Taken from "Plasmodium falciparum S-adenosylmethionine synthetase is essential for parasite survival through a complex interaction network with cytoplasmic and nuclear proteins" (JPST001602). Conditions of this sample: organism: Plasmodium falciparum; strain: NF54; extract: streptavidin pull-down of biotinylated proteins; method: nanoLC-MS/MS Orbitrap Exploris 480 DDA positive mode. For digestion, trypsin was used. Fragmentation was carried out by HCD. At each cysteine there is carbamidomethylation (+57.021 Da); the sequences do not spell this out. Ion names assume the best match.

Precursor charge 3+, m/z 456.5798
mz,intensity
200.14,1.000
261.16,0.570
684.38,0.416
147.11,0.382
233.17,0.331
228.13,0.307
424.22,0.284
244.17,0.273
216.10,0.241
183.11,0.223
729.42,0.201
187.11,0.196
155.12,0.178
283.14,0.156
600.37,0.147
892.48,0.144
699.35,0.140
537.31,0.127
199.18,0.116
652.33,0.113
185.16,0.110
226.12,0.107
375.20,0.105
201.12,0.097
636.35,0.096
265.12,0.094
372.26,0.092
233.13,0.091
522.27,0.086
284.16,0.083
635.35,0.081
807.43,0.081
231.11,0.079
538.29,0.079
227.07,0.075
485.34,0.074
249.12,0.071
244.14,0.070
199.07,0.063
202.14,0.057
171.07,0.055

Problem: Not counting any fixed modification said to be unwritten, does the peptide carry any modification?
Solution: Nope.

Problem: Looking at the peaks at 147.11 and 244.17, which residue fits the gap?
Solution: The difference is 97.06, which corresponds to proline (P), residue mass 97.05.

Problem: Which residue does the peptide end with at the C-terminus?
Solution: Lysine, written K.

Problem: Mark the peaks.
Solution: y1 at 147.11; b2-NH3 at 199.07; b2 at 216.10; y2 at 244.17; y3 at 372.26; int. NLF at 375.20; y4 at 485.34; y5 at 600.37; y6 at 729.42; y7 at 892.48

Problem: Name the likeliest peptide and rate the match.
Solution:
  TNLFYEDIKPK	99%